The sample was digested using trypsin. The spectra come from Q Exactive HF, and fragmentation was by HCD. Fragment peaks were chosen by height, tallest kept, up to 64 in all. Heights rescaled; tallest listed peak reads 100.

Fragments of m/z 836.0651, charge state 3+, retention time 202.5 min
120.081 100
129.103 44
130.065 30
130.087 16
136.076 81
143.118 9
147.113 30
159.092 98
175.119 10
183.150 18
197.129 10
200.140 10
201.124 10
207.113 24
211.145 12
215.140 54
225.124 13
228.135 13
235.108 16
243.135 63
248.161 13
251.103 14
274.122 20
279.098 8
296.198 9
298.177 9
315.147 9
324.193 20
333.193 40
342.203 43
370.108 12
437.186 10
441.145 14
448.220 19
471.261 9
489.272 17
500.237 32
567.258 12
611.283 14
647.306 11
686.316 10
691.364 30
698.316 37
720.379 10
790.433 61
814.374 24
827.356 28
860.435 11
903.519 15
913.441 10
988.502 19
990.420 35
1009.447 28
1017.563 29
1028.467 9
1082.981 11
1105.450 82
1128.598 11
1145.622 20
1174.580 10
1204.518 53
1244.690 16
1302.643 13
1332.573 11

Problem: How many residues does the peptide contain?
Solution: Residues: 20.

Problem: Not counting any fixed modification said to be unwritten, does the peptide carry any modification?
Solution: No, none.

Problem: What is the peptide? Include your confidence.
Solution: ELVFPLSSDWQVDYESYDWK
How sure: firm

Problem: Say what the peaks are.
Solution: 147.113 = y1 | 333.193 = y2 | 448.220 = y3 | 611.283 = y4 | 698.316 = y5 | 827.356 = y6 | 990.420 = y7 | 1105.450 = y8 | 1204.518 = y9 | 1332.573 = y10 | 1009.447 = y16++ | 1082.981 = y17++ | 243.135 = b2 | 342.203 = b3 | 489.272 = b4 | 988.502 = b9 | 1174.580 = b10 | 1302.643 = b11 | 129.103 = y1-H2O | 130.087 = y1-NH3 | 225.124 = b2-H2O | 324.193 = b3-H2O | 471.261 = b4-H2O | 215.140 = a2 | 183.150 = int PL-CO | 200.140 = int QV-CO | 201.124 = int LS | 211.145 = int PL | 228.135 = int QV | 251.103 = int SY | 279.098 = int DY | 298.177 = int PLS | 315.147 = int WQ | 500.237 = int PLSSD | 686.316 = int PLSSDW | 120.081 = imm F | 136.076 = imm Y | 159.092 = imm W

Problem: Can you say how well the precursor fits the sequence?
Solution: The calculated m/z is 836.0532, so the error is +14.3 ppm.